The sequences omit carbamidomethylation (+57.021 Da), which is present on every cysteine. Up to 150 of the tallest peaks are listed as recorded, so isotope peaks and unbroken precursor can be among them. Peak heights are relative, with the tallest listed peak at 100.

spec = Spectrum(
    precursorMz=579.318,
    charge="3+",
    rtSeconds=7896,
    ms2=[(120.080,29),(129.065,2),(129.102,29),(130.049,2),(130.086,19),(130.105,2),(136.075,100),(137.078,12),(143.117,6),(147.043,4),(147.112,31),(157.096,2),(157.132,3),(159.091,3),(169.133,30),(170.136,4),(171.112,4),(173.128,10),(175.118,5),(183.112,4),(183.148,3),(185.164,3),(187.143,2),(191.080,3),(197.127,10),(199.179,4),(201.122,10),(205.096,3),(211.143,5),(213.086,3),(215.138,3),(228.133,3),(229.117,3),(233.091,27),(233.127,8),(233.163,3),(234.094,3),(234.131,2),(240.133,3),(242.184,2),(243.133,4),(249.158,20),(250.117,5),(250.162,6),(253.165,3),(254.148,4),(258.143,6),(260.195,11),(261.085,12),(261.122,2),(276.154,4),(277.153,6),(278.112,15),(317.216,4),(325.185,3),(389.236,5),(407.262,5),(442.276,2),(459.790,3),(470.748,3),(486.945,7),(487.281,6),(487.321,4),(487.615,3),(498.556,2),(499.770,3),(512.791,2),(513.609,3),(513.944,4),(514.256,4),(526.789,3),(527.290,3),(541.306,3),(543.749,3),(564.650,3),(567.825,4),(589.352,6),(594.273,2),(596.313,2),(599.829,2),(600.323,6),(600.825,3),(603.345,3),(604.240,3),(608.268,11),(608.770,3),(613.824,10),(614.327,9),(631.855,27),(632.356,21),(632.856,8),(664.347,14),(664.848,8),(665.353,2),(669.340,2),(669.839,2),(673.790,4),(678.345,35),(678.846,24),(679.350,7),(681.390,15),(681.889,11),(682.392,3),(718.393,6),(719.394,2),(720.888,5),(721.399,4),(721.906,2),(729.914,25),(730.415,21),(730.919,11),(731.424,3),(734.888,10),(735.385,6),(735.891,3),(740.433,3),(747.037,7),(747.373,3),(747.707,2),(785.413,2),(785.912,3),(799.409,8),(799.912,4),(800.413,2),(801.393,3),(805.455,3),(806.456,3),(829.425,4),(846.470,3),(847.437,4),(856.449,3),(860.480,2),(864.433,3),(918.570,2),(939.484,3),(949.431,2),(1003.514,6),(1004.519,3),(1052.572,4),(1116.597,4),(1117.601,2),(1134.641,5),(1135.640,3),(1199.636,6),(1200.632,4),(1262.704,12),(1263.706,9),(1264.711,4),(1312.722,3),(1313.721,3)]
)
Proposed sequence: YNPVGASELREIFLK
Conf.: 99%
Close rivals: none found
Modifications: none
Formula: C80H126N20O23
Calculated mass: 1734.9305 Da
Intensity explained: 52%
Organism: Sparus aurata
Neutral mass: 1734.932 Da
Order not fixed by the main ion series: Y1-N2, S7-E8, L9-I12
Ions assigned:
* 136.075 = imm Y
* 147.112 = y1
* 169.133 = int(PV-CO)
* 120.080 = imm F
* 129.102 = y1-H2O
* 631.855 = y11(2+)
* 729.914 = y13(2+)
* 730.415 = y13(2+) M+1
* 632.356 = y11(2+) M+1
* 130.086 = y1-NH3
* 278.112 = b2
* 681.390 = y12(2+)
* 261.085 = b2-NH3
* 137.078 = imm Y M+1
* 1262.704 = y11
* 260.195 = y2
* 730.919 = y13(2+) M+2
* 681.889 = y12(2+) M+1
* 197.127 = int(PV)
* 1263.706 = y11 M+1
* 632.856 = y11(2+) M+2
* 486.945 = y13(3+)
* 487.281 = y13(3+) M+1
* 407.262 = y3
* 1134.641 = y9
* 250.117 = a2
* 567.825 = y9(2+)
* 170.136 = int(PV-CO) M+1
* 1264.711 = y11 M+2
* 254.148 = int(PVG)
* 243.133 = int(EL)
* 721.399 = y13-NH3(2+)
* 682.392 = y12(2+) M+2
* 325.185 = int(PVGA)
* 487.615 = y13(3+) M+2
* 459.790 = y7(2+)
* 1135.640 = y9 M+1
* 731.424 = y13(2+) M+3
* 603.345 = y10(2+)
* 215.138 = int(EL-CO)
* 228.133 = int(VGA)
* 129.065 = int(GA)
* 157.096 = int(VG)
* 721.906 = y13-NH3(2+) M+1
* 130.105 = y1-H2O M+1
* 918.570 = y7
* 242.184 = y2-H2O

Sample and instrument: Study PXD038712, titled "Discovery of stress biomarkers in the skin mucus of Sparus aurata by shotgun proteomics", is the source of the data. Organism of origin: Sparus aurata. Recorded for this sample: material: skin mucus; treatment: hypoxia. Peptides were produced with trypsin as the protease. Spectrometer: Q Exactive.